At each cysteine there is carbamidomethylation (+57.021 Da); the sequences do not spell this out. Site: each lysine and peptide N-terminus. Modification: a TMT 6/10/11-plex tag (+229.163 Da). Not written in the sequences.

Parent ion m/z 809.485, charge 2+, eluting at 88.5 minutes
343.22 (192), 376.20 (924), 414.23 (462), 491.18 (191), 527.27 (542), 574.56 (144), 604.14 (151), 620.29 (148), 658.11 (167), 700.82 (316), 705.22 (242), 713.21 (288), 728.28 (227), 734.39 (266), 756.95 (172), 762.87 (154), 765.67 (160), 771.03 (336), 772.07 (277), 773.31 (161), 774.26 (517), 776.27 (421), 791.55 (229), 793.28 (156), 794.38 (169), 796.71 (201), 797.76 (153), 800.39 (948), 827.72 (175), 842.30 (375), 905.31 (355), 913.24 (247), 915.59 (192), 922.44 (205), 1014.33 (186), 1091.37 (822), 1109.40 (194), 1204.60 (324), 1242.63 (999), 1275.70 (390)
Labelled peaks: y1 at 376.20; y2 at 491.18; y3 at 604.14; y4 at 705.22; y5 at 776.27; y6 at 905.31; y7 at 1091.37; y8 at 1204.60; y9 at 1275.70; b1 at 343.22; b2 at 414.23; b3 at 527.27; b4 at 713.21; b5 at 842.30; b6 at 913.24; b7 at 1014.33; b9 at 1242.63; b8-H2O at 1109.40; prec-H2O 2+ at 800.39
Peptide matches:
* LAIWEATLDK 0.99
Modified residues: only the fixed ones
Molecular formula: C70[13C]8H126N14[15N]2O20
Calculated monoisotopic mass: 1616.9543 Da
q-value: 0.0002
Order not shown by the fragments: none

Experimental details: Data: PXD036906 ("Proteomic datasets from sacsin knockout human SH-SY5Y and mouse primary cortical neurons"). Sample from Mus musculus. Cleaved with trypsin. The experiment used CID for fragmentation. MS2 resolution: low (0.5 m/z tolerance).